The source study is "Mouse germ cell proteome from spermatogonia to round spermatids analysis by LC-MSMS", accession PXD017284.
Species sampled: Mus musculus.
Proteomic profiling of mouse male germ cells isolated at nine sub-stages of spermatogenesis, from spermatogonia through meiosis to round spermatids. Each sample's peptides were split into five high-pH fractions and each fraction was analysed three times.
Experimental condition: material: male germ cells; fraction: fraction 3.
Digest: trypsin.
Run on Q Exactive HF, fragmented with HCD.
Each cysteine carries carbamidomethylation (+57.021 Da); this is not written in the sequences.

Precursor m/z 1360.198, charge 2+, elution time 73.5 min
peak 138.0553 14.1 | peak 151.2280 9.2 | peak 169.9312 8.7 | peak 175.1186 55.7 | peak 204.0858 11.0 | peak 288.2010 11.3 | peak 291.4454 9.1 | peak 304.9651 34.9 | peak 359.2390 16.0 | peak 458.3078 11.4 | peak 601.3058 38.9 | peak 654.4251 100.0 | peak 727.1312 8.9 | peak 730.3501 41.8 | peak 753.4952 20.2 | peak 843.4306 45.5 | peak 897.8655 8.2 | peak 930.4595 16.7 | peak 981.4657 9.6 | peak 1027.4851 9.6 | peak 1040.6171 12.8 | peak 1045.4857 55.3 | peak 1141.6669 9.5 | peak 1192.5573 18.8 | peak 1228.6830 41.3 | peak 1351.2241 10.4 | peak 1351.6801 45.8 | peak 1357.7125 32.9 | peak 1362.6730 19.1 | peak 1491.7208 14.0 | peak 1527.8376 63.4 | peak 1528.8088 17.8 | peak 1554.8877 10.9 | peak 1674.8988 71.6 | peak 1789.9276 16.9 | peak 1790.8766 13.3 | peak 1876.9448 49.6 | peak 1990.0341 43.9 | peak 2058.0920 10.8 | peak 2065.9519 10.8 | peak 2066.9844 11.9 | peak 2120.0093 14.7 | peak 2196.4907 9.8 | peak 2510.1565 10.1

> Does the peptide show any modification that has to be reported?
No modification to report.

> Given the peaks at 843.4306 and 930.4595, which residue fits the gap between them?
The residue matching the gap of 87.0289 is serine (S), residue mass 87.0320.

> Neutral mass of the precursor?
Neutral mass: 2718.381 Da; formula: (m/z − 1.00728) × 2.

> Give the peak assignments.
y1 = 175.1186 | y2 = 288.2010 | y3 = 359.2390 | y4 = 458.3078 | b5 = 601.3058 | y6 = 654.4251 | b6 = 730.3501 | y7 = 753.4952 | b7 = 843.4306 | b8 = 930.4595 | b9-H2O = 1027.4851 | y10 = 1040.6171 | b9 = 1045.4857 | y11 = 1141.6669 | b10 = 1192.5573 | y12 = 1228.6830 | prec-NH3 2+ = 1351.6801 | y13 = 1357.7125 | b12 = 1362.6730 | b13 = 1491.7208 | y15 = 1527.8376 | y16 = 1674.8988 | y17 = 1789.9276 | y18 = 1876.9448 | y19 = 1990.0341 | b19 = 2065.9519

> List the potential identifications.
KTFSHELSDFGLESTTGEVPVVAIR
Confidence in the match: 0.99

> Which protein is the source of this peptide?
Protein disulfide-isomerase A3 (Pdia3, P27773), residues 305 to 329.

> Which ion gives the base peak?
At m/z 654.4251: y6, corresponding to the last 6 residues (PVVAIR), charge 1+.

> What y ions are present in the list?
y1, y2, y3, y4, y6, y7, y10, y11, y12, y13, y15, y16, y17, y18 and y19.